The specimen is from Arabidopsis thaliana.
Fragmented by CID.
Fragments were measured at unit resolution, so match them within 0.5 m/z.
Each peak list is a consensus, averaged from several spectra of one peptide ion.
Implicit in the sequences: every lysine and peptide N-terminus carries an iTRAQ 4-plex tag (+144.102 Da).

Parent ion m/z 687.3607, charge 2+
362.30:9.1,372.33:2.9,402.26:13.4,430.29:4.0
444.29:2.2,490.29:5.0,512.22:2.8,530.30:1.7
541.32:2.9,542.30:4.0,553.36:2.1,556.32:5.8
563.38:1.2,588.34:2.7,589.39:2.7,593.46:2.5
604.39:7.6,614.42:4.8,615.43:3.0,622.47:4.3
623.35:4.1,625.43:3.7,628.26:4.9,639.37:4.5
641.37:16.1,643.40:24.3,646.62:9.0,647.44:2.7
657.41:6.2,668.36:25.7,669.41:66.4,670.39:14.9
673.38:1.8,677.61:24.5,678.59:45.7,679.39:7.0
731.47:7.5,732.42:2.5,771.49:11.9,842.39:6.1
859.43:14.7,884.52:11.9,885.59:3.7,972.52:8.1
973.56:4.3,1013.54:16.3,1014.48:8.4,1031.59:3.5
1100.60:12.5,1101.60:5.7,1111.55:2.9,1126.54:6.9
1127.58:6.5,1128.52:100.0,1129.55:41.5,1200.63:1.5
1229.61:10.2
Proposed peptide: EGAIQQLEN(deam)AR
Posterior probability: 0.99
Other possibilities: none
Modified residues: deamidation on N9
Chemical formula: C54[13C]3H96N17[15N]O21
Calculated mass: 1372.7068 Da
Explained intensity: 56%
Cleavages seen: 8 of 10
Protein match: ATP synthase subunit b, chloroplastic (atpF, P56759)
Protein positions: 72-82
Residues whose order the peaks leave open: G2-A3, A10-R11
Ion assignments: 402.26 -> b3, 430.29 -> y7++, 490.29 -> y4, 625.43 -> b5-H2O, 643.40 -> b5, 678.59 -> precursor-H2O++, 731.47 -> y6, 732.42 -> y6 13C, 771.49 -> b6, 842.39 -> y7-NH3, 859.43 -> y7, 884.52 -> b7, 885.59 -> b7 13C, 972.52 -> y8, 973.56 -> y8 13C, 1013.54 -> b8, 1014.48 -> b8 13C, 1100.60 -> y10, 1101.60 -> y10 13C, 1111.55 -> b9-NH3, 1128.52 -> b9, 1129.55 -> b9 13C